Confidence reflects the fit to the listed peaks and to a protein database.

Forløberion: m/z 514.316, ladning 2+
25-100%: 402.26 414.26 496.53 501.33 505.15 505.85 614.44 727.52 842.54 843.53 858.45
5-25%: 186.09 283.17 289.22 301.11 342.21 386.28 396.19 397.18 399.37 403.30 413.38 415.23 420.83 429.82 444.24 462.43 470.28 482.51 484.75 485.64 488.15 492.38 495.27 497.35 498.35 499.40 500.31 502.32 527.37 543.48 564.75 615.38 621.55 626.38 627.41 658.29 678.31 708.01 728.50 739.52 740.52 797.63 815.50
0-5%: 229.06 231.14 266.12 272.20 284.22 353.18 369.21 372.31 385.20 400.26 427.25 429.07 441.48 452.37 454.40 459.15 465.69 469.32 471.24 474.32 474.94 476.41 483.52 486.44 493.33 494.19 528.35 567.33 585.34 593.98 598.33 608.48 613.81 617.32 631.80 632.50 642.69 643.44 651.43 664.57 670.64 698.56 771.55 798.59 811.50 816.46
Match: GKDLIVLNR
Probability: 99%
Elemental formula: C45H82N14O13
Theoretical neutral mass: 1026.6186 Da
Share of listed intensity explained: 56%
Bonds covered: 6 of 8
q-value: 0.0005
Measured neutral mass: 1026.617 Da
Stretches of unproven order: G1-K2, N8-R9
Assignments: 186.09 -> b2; 272.20 -> y2-NH3; 283.17 -> b3-H2O; 289.22 -> y2; 301.11 -> b3; 385.20 -> y3-NH3; 396.19 -> b4-H2O; 402.26 -> y3; 403.30 -> y3 isotope; 414.26 -> b4; 415.23 -> b4 isotope; 501.33 -> y4; 502.32 -> y4 isotope; 505.15 -> parent-H2O++; 527.37 -> b5; 528.35 -> b5 isotope; 608.48 -> b6-H2O; 614.44 -> y5; 615.38 -> y5 isotope; 626.38 -> b6; 627.41 -> b6 isotope; 727.52 -> y6; 728.50 -> y6 isotope; 739.52 -> b7; 740.52 -> b7 isotope; 842.54 -> y7; 843.53 -> y7 isotope

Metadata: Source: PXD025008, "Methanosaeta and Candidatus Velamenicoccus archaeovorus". Protease for the digest: trypsin. Instrument = LTQ Orbitrap Velos; fragmentation = CID. Fragment tolerance: 0.5 m/z.